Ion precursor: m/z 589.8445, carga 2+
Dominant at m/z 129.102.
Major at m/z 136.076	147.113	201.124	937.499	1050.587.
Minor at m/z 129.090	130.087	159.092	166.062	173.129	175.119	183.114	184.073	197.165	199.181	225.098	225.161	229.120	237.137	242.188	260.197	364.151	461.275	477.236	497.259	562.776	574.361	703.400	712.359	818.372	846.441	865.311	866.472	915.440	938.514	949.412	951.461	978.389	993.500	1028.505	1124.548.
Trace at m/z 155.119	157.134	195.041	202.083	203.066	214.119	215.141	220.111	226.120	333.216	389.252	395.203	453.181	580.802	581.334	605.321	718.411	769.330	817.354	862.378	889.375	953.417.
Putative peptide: KLAYEIQSVK [99%]
Formula: C54H91N13O16
Monoisotopic mass: 1177.6707 Da
Matched intensity: 48%
Bond coverage: 8 of 9
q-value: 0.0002
Order taken from the database: S8-V9
Peak annotations: y1-H2O = 129.10, y1-NH3 = 130.09, immonium Y = 136.08, y1 = 147.11, b2-NH3 = 225.16, b2 = 242.19, y3 = 333.22, int(AYE) = 364.15, y4 = 461.28, int(LAYE) = 477.24, y5 = 574.36, prec-NH3(2+) = 581.33, b5 = 605.32, y6 = 703.40, b6 = 718.41, y7 = 866.47, y8 = 937.50, y9 = 1050.59
Probable co-eluting peptide: NNDSNVMFDDNINKK, charge 3, m/z 589.94; its peaks: y3 = 389.25, y7 = 846.44, y8 = 993.50, y9 = 1124.55

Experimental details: Sample details: organism: Plasmodium falciparum; strain: NF54; extract: streptavidin pull-down of biotinylated proteins; method: nanoLC-MS/MS Orbitrap Exploris 480 DDA positive mode. Digestion enzyme: trypsin. Fragmented by HCD.